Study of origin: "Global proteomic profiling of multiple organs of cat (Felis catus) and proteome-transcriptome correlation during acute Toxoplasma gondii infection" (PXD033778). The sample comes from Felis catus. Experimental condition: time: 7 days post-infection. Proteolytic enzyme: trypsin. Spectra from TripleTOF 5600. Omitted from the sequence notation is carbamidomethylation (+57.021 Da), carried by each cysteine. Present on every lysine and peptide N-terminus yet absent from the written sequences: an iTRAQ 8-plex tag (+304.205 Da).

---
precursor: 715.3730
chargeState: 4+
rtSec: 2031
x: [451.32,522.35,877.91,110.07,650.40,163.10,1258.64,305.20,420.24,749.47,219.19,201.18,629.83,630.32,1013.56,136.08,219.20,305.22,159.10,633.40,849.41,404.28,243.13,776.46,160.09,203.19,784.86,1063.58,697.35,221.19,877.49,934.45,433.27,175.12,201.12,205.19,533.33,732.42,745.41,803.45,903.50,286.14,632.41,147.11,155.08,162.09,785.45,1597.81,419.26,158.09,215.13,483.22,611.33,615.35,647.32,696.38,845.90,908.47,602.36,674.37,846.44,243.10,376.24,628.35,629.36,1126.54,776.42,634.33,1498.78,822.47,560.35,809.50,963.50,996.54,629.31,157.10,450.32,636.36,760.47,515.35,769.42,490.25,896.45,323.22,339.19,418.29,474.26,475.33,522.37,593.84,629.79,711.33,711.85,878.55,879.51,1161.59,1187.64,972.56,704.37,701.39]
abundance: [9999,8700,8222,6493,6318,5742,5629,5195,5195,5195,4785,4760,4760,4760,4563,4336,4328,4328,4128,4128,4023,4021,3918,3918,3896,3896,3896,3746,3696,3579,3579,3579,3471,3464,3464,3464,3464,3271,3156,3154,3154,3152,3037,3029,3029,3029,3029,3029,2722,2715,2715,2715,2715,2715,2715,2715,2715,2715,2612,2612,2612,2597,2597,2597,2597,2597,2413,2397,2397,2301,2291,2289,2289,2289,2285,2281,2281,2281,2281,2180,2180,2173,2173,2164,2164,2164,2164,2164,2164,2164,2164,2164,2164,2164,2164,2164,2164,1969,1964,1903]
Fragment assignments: immonium H = 110.07; immonium Y = 136.08; b2+ = 433.27; y1+ = 451.32; y2+ = 522.35; b9++ = 629.83; y3+ = 650.40; b10++ = 711.33; y4+ = 749.47; b5+ = 776.46; b11++ = 784.86; b6+ = 877.49; b13++ = 877.91; b14++ = 934.45; b7-H2O+ = 996.54; b9+ = 1258.64
Likeliest peptide: GATELTHEDYM[Oxidation]EGILEVQAK
Chance of being right: 99%
Modified residues: oxidation on M11
Calculated monoisotopic mass: 2857.4629 Da
Backbone bonds with an ion: 12 of 19
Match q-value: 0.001
Protein match: AAA+ ATPase domain-containing protein (PSMC3, A0ABI7Z9A9)
Residues: 411-430
Species: Felis catus